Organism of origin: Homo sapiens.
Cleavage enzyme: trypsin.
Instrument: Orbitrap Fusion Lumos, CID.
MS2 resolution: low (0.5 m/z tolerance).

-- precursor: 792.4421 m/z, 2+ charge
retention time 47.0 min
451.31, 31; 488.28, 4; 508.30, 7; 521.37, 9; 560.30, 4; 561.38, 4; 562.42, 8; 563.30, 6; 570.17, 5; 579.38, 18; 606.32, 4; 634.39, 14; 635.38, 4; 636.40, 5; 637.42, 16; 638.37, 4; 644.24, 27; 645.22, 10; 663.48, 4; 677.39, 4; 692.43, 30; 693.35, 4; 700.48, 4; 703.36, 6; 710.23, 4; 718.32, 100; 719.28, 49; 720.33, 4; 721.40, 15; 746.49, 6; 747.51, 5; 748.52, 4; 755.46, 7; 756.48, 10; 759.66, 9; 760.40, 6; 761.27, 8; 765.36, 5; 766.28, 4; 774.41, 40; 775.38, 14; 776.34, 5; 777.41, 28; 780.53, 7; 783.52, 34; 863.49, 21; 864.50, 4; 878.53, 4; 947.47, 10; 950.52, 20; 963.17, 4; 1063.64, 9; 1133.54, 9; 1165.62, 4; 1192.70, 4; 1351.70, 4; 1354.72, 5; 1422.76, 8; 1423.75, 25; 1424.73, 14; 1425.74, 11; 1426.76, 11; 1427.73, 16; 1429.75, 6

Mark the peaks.
ion	m/z
y1+	451.31
y3+	637.42
y5+	863.49
y6+	950.52
y7+	1063.64
y8+	1192.70
b2+	521.37
b3+	634.39
b4+	721.40
b6+	947.47
b8+	1133.54
y2-H2O+	562.42
b4-H2O+	703.36
a3+	606.32
p-H2O++	783.52
b3+ 13C	635.38
y3+ 13C	638.37
y5+ 13C	864.50

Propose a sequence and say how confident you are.
(tmtpro)-SEISPEGEK(tmtpro) (prob. 0.99)

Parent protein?
Serine/threonine-protein kinase Nek1 (NEK1, Q96PY6), residues 834 to 842.

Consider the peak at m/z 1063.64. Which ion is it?
Peak m/z 1063.64 -> y7+: the last 7 residues (ISPEGEK), charge 1+.

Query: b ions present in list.
b2, b3, b4, b6 and b8.